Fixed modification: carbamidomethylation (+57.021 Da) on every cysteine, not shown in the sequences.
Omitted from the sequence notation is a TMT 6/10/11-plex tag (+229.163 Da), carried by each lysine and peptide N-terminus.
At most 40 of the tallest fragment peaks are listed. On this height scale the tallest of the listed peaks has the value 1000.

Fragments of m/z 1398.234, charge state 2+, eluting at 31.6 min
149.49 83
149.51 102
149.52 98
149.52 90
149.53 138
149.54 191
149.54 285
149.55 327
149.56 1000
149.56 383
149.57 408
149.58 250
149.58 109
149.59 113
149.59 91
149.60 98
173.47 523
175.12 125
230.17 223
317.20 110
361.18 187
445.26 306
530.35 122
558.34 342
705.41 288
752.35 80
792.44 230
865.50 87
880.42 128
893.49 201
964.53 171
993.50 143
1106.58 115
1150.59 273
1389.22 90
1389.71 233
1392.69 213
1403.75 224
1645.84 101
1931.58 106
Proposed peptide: SQIFSTAADNQPTVLIQVYEGER (0.90)
Modified residues: only the fixed ones
Monoisotopic mass: 2794.4340 Da
Explained intensity: 48%
Protein: Endoplasmic reticulum chaperone BiP (CTHT_0044200, G0S916)
Measured neutral mass: 2794.453 Da
Fragment annotation:
b3: 558.34
b2: 445.26
b4: 705.41
b9: 1150.59
p-NH3^2: 1389.71
b5: 792.44
y12: 1403.75
whole tag: 230.17
b11: 1392.69
b6: 893.49
y3: 361.18
b7: 964.53
y8: 993.50
y7: 880.42
y1: 175.12
a3: 530.35
y9: 1106.58
b1: 317.20
y14: 1645.84
p-H2O^2: 1389.22
a6: 865.50
y6: 752.35

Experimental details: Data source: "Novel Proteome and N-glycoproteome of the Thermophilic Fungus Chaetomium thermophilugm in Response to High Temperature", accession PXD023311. The sample was obtained from Thermochaetoides thermophila. Experimental condition: strain: CGMCC 3.17990; material: mycelium; medium: CCM medium; time: 3 days growth; temperature: 30, 50 and 55 °C mixed in one TMT set; fraction: 2. Protease for the digest: trypsin. Fragmentation was carried out by HCD, with Q Exactive Plus as the instrument.